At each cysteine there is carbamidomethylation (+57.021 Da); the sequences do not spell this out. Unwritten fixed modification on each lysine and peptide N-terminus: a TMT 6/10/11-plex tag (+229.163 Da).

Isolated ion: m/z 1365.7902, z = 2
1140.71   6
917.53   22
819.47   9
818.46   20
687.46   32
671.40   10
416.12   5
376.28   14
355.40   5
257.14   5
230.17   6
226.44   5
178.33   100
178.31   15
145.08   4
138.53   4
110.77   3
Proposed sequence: QLAEFVPLDYSVPIEIPTIK
Estimated probability: 0.90
Modifications: only the fixed ones | Monoisotopic mass: 2729.5661 Da | Bonds covered: 5 of 19 | Taxon: Homo sapiens | Measured neutral mass: 2729.566 Da | Residues the ladder does not order: Q1-E4, P7-I16, P17-I19
Fragment matches: y4 at 687.46 | b6 at 917.53 | b5 at 818.46 | y1 at 376.28 | b4 at 671.40

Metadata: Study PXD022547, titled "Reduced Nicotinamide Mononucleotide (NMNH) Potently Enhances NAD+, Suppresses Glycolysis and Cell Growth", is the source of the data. Sample: Homo sapiens. Sample conditions: material: cultured cells. Proteins were cut into peptides with trypsin. Peptides were fragmented with HCD and the spectra were recorded on Orbitrap Fusion Lumos.